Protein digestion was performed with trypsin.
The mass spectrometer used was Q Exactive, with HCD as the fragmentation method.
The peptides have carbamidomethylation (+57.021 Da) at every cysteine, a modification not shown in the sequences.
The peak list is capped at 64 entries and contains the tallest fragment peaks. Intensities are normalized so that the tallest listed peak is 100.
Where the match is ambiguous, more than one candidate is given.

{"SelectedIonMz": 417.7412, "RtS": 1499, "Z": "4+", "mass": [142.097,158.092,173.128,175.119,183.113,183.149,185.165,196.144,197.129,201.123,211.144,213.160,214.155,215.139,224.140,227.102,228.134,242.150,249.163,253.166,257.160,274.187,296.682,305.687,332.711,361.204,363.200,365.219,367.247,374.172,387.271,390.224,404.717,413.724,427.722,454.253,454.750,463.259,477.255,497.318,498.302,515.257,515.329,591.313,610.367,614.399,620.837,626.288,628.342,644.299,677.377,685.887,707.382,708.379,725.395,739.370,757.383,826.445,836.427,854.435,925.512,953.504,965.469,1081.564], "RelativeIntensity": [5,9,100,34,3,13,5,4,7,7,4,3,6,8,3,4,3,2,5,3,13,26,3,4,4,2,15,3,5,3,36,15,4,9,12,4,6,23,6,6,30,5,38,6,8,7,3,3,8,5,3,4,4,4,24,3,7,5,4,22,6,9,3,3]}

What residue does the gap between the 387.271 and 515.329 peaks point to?
Between the peaks lies a gap of 128.058, matching glutamine (Q), for which the residue mass is 128.059.

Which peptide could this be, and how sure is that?
SIPIRKDDEVQIVR
Confidence: confident, 99%
Alternative assignments: none

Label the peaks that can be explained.
158.092 -> y1-NH3 | 173.128 -> a2 | 175.119 -> y1 | 183.113 -> b2-H2O | 183.149 -> int IP-CO | 185.165 -> int IV-CO | 201.123 -> b2 | 211.144 -> int IP | 213.160 -> int IV | 214.155 -> int QI-CO | 228.134 -> int VQ | 242.150 -> int QI | 257.160 -> y2-NH3 | 274.187 -> y2 | 367.247 -> int PIR | 387.271 -> y3 | 454.253 -> b8-H2O++ | 454.750 -> b8-NH3++ | 463.259 -> b8++ | 497.318 -> y4-H2O | 498.302 -> y4-NH3 | 515.257 -> int RKDD | 515.329 -> y4 | 610.367 -> int PIRKD | 614.399 -> y5 | 620.837 -> y10-NH3++ | 677.377 -> y11-NH3++ | 685.887 -> y11++ | 725.395 -> int PIRKDD | 925.512 -> b8

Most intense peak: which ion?
At m/z 173.128 the ion is a2, which denotes the first 2 residues (SI), charge 1+, minus CO.